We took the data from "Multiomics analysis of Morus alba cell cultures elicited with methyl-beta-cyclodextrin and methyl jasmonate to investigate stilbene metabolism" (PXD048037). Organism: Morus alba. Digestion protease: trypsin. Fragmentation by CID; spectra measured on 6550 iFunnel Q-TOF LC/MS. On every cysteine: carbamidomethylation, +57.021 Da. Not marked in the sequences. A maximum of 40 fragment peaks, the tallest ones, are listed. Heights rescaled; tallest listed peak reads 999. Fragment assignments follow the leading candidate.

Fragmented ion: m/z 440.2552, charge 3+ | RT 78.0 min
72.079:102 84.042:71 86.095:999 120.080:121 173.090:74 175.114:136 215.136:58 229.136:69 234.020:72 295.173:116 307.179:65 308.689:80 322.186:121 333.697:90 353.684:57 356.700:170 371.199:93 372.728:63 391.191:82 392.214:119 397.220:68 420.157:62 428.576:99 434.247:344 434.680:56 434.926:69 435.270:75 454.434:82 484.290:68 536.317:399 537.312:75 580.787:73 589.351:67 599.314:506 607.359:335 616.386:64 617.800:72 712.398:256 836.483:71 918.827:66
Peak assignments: y2 +FR (322.186); y3 +I (435.270); y4 +T (536.317); y5 +A (607.359); b3 +RDV (371.199); b4 +L (484.290); b5 +D (599.314); b6 +I (712.398); b6(2+) (356.700); b7(2+) +A (392.214); y5-18 (589.351); y5-18(2+) (295.173); p-18(3+) (434.247); internal-AT (173.090); immonium V (72.079); immonium L/I (86.095); immonium F (120.080)
Match: RDVLDIATIFR
Probability correct: 99%
Mass error: +2.5 ppm | Matched intensity: 70% | Protein match: ACT domain-containing protein (L484_011796, W9S3U2) | Location: 437-447 | Observed mass: 1317.744 Da